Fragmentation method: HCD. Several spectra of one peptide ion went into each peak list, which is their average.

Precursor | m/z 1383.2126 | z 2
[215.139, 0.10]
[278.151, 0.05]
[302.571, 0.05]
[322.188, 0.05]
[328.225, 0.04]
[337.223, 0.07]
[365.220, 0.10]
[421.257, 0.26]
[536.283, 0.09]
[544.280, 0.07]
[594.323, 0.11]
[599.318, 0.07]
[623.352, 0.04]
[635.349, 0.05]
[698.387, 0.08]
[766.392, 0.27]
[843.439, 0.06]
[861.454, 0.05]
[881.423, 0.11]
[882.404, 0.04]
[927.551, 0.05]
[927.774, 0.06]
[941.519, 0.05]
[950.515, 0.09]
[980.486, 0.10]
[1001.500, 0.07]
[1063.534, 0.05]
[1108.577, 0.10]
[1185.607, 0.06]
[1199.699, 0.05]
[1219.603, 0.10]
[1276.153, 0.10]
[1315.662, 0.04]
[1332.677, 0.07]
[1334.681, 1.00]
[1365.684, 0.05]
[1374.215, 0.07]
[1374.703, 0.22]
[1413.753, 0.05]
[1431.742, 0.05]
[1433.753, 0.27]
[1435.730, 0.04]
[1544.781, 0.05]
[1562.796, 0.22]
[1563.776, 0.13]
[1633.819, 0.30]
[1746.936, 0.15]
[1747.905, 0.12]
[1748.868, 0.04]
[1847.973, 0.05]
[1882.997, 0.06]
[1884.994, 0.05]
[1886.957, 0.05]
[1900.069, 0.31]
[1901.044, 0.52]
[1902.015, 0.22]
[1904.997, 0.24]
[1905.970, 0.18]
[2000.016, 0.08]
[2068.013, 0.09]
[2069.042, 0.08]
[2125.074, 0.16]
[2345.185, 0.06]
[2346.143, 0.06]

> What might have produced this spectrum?
TLLGQQGYGTLAEVPEKVDMVDVFR, 99%

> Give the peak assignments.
{"1334.68": "y11", "1633.82": "y14", "766.39": "y6", "1433.75": "y12", "421.26": "y3", "1905.00": "y17", "1374.70": "p-NH3(2+)", "1562.80": "y13", "1905.97": "y17 M+1", "2125.07": "y19", "1746.94": "y15", "1563.78": "y13 M+1", "881.42": "y7", "215.14": "b2", "1276.15": "y23(2+)", "1108.58": "y9", "980.49": "y8", "1219.60": "y22(2+)", "536.28": "y4", "2068.01": "y18", "2069.04": "y18 M+1", "2000.02": "b19", "698.39": "b7", "1374.22": "p-H2O(2+)", "1332.68": "b13", "1001.50": "b10-H2O", "843.44": "b8-H2O", "1185.61": "b12-H2O", "2345.19": "b22", "1884.99": "b18", "861.45": "b8", "1544.78": "y13-H2O", "1847.97": "y16", "322.19": "y2", "635.35": "y5", "1413.75": "b14-H2O", "1431.74": "b14", "1886.96": "y17-H2O", "623.35": "b6-H2O", "328.23": "b3", "1315.66": "b13-NH3"}

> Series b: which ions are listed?
b2, b3, b7, b8, b13, b14, b18, b19 and b22.